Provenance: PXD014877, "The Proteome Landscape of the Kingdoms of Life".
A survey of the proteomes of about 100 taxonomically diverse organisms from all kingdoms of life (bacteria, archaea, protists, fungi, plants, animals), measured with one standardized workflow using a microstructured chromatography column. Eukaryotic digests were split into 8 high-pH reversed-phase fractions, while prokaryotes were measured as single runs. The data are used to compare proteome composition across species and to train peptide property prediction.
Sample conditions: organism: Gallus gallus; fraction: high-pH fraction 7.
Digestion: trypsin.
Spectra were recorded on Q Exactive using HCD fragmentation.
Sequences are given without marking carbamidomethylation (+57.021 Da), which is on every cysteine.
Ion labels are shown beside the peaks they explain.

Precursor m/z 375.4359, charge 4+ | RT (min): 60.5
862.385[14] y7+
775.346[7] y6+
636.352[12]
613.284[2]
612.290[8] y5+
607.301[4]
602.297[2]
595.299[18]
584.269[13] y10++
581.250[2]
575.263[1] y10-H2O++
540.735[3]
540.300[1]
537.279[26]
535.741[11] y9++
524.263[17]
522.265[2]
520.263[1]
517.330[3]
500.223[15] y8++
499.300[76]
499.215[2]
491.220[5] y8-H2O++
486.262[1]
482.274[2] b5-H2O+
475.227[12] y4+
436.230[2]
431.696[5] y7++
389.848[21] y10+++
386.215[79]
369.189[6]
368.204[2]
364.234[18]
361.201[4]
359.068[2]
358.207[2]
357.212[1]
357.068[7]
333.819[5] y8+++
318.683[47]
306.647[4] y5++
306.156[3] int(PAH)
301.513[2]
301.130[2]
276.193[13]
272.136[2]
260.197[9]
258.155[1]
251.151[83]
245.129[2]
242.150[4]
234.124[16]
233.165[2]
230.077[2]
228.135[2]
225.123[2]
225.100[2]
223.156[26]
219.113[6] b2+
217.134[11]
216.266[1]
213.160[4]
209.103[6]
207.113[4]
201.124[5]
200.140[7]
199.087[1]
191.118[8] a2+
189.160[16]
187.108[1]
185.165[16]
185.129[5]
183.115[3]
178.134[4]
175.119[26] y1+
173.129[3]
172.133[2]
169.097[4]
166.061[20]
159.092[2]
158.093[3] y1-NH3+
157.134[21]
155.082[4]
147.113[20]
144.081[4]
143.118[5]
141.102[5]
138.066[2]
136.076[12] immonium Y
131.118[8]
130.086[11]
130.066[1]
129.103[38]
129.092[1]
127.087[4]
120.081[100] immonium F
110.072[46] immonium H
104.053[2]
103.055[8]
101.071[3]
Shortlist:
1) FALPAHSYHGNER, 0.99
Chemical formula: C67H95N21O19; Theoretical neutral mass: 1497.7113 Da; Mass error: +2.1 ppm; Neutral mass: 1497.714 Da; Cleavage: one end was not made by the enzyme; Order not fixed by the main ion series: F1-A2, G10-E12